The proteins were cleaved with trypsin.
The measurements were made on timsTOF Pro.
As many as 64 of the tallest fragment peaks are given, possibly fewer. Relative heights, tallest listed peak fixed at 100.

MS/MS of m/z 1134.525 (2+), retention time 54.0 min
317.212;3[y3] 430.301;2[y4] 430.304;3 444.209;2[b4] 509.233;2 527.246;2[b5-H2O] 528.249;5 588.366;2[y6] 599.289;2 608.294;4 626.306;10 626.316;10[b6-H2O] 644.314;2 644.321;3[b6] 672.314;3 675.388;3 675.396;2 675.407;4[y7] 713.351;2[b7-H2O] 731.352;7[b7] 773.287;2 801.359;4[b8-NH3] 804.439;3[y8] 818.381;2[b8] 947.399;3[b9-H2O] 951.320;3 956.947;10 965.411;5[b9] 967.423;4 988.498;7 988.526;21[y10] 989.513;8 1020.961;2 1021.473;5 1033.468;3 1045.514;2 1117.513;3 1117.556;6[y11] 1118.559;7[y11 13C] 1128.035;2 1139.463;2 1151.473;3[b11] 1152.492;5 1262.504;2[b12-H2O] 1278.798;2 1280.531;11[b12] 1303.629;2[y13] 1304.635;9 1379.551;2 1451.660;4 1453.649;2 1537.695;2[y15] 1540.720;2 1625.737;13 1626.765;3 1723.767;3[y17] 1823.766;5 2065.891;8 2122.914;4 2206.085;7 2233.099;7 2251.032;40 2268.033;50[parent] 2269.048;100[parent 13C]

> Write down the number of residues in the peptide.
Peptide length = 22 residues.

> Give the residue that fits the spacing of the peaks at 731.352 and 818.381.
Difference 87.029, in line with serine (S) (residue mass 87.032).

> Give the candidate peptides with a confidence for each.
DLQSTVSSM(+15.99)GEEPSESGTLIGK (secure)

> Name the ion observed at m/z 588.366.
The peak at m/z 588.366 belongs to y6, i.e. the last 6 residues (GTLIGK), charge 1+.

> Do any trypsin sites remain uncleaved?
Missed cleavages: none.

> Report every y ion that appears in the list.
y3, y4, y6, y7, y8, y10, y11, y13, y15 and y17.